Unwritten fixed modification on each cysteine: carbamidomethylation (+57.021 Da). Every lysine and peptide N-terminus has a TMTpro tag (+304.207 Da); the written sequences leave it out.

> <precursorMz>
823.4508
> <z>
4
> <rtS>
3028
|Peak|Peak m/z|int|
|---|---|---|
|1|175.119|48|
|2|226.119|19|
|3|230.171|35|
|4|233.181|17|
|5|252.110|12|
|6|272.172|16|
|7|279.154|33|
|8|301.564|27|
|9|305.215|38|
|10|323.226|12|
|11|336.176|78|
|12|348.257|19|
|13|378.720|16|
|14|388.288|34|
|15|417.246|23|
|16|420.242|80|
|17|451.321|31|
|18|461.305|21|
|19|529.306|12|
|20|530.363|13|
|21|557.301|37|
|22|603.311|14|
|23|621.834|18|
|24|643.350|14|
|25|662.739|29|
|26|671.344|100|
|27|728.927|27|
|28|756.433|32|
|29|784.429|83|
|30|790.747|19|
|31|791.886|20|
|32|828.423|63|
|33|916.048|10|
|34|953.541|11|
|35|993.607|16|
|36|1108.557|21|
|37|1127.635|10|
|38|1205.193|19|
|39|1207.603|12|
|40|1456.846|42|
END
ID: DHNIPQES(ph)PKPVKPQGELER
Assignment confidence: very strong
Explained intensity: 71%
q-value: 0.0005
Source protein: Myosin-10 (Myh10, Q5SV64)
Protein positions: 207-226
Protein's organism: Mus musculus
Precursor neutral mass: 3289.774 Da
Peak identities:
ion	m/z
b_3	671.344
b_4	784.429
b_1	420.242
b_3 2+	336.176
y_7	828.423
y_1	175.119
y_10	1456.846
cleaved tag	305.215
b_2	557.301
b_2 2+	279.154
a_4	756.433
y_12 3+	662.739
y_10 2+	728.927
y_3	417.246
y_16-H3PO4 2+	1205.193
internal-PQ	226.119
y_12 2+	993.607
a_3	643.350
y_5	603.311
internal-PK	530.363
a_2	529.306
b_8-H3PO4	1207.603
internal-HN	252.110

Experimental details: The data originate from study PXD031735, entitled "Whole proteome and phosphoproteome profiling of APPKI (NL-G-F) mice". The sample was prepared from Mus musculus. Sample conditions: material: brain. Proteins were proteolysed with trypsin. Instrument: Q Exactive HF; fragmentation: HCD.